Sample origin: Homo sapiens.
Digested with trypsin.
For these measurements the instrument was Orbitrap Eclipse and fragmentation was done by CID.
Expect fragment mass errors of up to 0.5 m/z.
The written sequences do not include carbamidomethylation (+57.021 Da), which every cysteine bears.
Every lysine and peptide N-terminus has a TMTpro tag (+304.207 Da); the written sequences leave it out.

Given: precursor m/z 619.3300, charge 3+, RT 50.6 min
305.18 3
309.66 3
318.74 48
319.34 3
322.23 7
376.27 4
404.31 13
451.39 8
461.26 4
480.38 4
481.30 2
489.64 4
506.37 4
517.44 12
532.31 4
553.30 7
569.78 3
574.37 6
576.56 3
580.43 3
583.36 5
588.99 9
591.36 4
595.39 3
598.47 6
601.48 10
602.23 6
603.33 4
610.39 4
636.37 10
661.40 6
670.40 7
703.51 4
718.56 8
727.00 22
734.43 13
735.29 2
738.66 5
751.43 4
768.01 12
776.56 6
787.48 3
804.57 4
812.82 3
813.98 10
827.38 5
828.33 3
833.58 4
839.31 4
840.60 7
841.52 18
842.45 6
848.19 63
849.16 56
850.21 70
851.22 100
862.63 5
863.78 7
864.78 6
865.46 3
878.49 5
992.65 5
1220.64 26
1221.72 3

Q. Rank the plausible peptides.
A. VIGSGCNLDSARFR
Confidence: 99%

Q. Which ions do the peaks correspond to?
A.
322.23  y2+
636.37  y5+
318.74  y5++
751.43  y6+
569.78  y9++
598.47  y10++
670.40  y12++
727.00  y13++
404.31  b1+
517.44  b2+
574.37  b3+
661.40  b4+
718.56  b5+
878.49  b6+
992.65  b7+
553.30  b8++
1220.64  b9+
768.01  b12++
841.52  b13++
305.18  y2-NH3+
461.26  y3-NH3+
532.31  y4-NH3+
734.43  y6-NH3+
735.29  y6-NH3+ 13C
1221.72  b9+ 13C